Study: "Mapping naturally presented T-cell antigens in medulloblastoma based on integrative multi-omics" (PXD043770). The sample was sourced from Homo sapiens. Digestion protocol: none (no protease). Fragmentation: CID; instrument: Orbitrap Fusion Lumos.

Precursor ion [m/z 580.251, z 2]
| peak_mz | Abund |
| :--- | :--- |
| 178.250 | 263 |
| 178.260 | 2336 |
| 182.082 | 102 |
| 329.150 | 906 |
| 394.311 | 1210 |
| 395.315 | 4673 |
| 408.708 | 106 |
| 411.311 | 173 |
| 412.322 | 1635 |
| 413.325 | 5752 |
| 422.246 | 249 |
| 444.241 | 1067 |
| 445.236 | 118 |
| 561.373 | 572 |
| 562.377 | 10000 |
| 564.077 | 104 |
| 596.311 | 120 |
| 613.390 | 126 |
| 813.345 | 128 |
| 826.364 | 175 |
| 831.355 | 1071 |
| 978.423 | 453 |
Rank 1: (ac)-SGFDDPGIFY - 90%
Modified residues: acetylation on the N-terminus | Elemental formula: C55H70N10O18 | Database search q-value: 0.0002 | Source protein: DNA replication licensing factor MCM5 (MCM5, P33992) | Species: Homo sapiens | Stretches of unproven order: S1-F3, P6-I8
Assignments: b8 831.355, y2 329.150, b9 978.423, y7 826.364, b8-H2O 813.345, y5 596.311, y1 182.082